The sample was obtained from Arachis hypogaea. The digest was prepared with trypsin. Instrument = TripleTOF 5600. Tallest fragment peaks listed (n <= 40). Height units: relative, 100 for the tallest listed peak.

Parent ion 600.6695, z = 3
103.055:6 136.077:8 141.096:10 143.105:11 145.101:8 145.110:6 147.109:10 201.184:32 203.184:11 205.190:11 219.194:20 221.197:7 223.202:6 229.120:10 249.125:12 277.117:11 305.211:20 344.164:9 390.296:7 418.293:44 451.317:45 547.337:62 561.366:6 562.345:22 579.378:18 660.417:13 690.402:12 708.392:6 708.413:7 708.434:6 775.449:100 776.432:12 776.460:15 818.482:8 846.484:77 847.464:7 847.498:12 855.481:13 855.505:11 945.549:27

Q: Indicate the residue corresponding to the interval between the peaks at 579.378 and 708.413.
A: Between the peaks lies a gap of 129.035, matching glutamate (E), for which the residue mass is 129.043.

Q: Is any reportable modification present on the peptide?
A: Yes: an iTRAQ 8-plex tag on the N-terminus and an iTRAQ 8-plex tag on K10.

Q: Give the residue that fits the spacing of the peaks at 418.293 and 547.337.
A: They sit 129.044 apart, and that matches glutamate (E) (residue mass 129.043).

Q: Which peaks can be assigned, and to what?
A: [(451.317, "y1"), (579.378, "y2"), (708.413, "y3"), (855.481, "y4"), (418.293, "b1"), (547.337, "b2"), (660.417, "b3"), (775.449, "b4"), (846.484, "b5"), (945.549, "b6"), (561.366, "y2-H2O"), (562.345, "y2-NH3"), (690.402, "y3-H2O"), (390.296, "a1"), (818.482, "a5"), (229.120, "int(LD)"), (249.125, "int(FE-CO)"), (277.117, "int(FE)"), (305.211, "whole tag"), (776.460, "b4 isotope"), (847.498, "b5 isotope")]

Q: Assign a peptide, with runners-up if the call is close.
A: (+304.21)-LELDAVFEQK(+304.21)
Estimated confidence: 99%

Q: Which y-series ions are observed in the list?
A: y1, y2, y3 and y4.

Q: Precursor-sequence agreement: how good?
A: The error is -23.5 ppm, given a calculated m/z of 600.6836.